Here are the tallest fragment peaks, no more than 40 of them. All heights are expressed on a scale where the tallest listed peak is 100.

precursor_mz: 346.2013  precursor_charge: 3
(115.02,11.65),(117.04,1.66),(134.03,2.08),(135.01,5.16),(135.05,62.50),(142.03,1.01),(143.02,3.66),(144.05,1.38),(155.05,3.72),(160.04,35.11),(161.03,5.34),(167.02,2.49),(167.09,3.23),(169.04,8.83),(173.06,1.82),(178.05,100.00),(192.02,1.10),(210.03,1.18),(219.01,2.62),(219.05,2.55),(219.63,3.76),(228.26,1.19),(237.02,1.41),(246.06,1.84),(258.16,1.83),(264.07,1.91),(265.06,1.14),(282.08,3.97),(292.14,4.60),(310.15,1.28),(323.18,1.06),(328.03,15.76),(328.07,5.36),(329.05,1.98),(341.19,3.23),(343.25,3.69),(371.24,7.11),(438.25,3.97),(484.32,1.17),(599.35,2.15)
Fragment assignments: 219.63 = y3^2+, 258.16 = b2, 323.18 = y2-H2O, 341.19 = y2, 343.25 = a3, 371.24 = b3, 438.25 = y3, 484.32 = b4, 599.35 = b5
Potential peptides:
* RTIIDPH(+57.02)K - about even, 40%
Neutral mass: 1035.582 Da

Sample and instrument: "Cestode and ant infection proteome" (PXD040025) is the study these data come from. The sample material stems from Temnothorax nylanderi. The study asks how the cestode Anomotaenia brevis changes its ant intermediate host Temnothorax nylanderi, which lives longer and changes behaviour and colour when infected. Haemolymph proteomes of infected ants and uninfected ants were compared to find parasite-secreted proteins and shifts in host proteins. Digestion protease: trypsin. Spectra were recorded on Q Exactive HF using HCD fragmentation.